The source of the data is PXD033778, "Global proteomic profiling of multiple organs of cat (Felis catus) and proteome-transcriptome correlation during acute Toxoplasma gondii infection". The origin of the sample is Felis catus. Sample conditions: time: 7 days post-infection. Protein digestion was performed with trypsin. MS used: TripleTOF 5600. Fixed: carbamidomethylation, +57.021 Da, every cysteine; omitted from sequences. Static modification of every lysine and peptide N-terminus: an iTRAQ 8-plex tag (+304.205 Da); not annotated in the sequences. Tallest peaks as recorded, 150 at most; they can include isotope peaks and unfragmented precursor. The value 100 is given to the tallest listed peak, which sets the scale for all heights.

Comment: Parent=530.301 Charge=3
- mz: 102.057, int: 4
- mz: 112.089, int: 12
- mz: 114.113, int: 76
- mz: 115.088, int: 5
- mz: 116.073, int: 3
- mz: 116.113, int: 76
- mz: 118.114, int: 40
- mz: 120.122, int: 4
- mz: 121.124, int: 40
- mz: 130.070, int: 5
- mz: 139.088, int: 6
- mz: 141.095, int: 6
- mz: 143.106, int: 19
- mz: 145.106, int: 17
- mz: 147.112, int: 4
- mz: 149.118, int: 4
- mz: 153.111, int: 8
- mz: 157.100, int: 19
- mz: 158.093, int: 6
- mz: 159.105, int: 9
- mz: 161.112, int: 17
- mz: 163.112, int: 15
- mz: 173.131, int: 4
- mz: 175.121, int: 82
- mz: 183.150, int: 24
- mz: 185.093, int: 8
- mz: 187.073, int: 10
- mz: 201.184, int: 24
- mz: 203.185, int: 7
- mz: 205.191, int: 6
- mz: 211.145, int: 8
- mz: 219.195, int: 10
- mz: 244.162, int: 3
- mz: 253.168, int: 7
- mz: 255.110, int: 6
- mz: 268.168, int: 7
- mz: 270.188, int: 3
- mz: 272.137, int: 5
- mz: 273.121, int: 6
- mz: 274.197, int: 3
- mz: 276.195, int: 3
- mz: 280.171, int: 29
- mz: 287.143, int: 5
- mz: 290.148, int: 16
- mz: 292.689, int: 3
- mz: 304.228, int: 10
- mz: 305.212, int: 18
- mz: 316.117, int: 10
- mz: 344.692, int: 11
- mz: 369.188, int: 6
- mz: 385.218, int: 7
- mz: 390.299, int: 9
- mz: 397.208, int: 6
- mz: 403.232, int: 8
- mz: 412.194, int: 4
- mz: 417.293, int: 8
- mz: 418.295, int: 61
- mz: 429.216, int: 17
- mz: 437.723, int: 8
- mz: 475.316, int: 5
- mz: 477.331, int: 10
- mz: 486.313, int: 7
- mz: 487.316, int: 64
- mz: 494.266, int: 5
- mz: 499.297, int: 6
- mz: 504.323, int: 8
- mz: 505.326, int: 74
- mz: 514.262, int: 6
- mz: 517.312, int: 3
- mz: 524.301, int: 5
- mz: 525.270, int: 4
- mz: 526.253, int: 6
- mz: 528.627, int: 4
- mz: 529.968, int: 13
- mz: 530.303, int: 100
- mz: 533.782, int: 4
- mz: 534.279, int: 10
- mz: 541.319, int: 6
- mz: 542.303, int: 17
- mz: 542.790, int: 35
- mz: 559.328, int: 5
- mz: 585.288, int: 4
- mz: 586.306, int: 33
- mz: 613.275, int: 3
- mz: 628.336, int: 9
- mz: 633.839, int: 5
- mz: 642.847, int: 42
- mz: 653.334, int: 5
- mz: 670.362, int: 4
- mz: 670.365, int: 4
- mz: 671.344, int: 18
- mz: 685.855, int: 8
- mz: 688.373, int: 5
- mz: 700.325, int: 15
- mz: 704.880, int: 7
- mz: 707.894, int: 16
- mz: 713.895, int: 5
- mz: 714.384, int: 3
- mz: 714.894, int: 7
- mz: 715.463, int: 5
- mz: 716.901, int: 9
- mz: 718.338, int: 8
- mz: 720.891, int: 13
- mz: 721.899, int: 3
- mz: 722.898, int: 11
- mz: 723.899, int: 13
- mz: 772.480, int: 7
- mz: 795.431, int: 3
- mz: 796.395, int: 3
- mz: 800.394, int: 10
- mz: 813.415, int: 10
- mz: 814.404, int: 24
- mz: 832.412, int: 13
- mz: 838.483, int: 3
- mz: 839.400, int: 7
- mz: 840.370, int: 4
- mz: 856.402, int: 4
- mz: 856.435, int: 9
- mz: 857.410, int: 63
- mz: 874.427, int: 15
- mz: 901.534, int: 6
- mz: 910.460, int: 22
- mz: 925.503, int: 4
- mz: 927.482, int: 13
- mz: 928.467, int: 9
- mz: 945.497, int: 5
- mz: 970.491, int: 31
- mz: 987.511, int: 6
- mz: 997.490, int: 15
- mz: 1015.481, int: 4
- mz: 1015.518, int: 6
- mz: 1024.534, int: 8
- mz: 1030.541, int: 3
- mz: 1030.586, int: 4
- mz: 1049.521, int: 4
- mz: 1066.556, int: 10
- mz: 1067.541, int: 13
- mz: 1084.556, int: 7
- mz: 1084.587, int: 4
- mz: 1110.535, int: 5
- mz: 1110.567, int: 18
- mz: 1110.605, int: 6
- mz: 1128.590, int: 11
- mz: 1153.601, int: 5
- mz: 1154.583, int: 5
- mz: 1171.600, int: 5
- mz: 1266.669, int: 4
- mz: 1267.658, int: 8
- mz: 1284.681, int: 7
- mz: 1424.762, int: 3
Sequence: LSPLGEELRDR
Estimated confidence: 0.99
Modified residues: only the fixed ones
Formula: C61[13C]7H117N20[15N]O22
Share of listed intensity explained: 60%
Organism: Felis catus
Order not fixed by the main ion series: L8-R9
Ions assigned: 530.30 precursor^3 | 175.12 y1 | 114.11 reporter ion | 116.11 reporter ion | 505.33 b2 | 487.32 b2-H2O | 857.41 y7-NH3 | 418.30 b1 | 118.11 reporter ion | 542.79 y9^2 | 586.31 y10^2 | 970.49 y8-NH3 | 280.17 y4^2 | 183.15 internal PL-CO | 671.34 y5-NH3 | 305.21 tag ion | 542.30 y4-NH3 | 429.22 y3-NH3 | 290.15 y2 | 707.89 b10^2 | 874.43 y7 | 1067.54 y9-NH3 | 344.69 y5^2 | 1066.56 y9-H2O | 477.33 a2 | 800.39 y6-NH3 | 187.07 internal GE | 534.28 y9-NH3^2 | 390.30 a1 | 856.44 y7-H2O | 185.09 internal SP | 211.15 internal PL | 437.72 y7^2 | 385.22 internal LRD | 772.48 b5 | 268.17 internal PLG | 1084.56 y9 | 273.12 y2-NH3 | 397.21 internal PLGE | 158.09 y1-NH3 | 901.53 b6 | 514.26 internal ELRD | 987.51 y8 | 526.25 internal PLGEE | 541.32 y4-H2O | 1171.60 y10 | 1153.60 y10-H2O | 494.27 y8^2 | 524.30 precursor-H2O^3 | 688.37 y5 | 272.14 y2-H2O | 1154.58 y10-NH3 | 715.46 b4 | 559.33 y4 | 670.36 y5-H2O | 1030.59 b7 | 120.12 reporter ion | 533.78 y9-H2O^2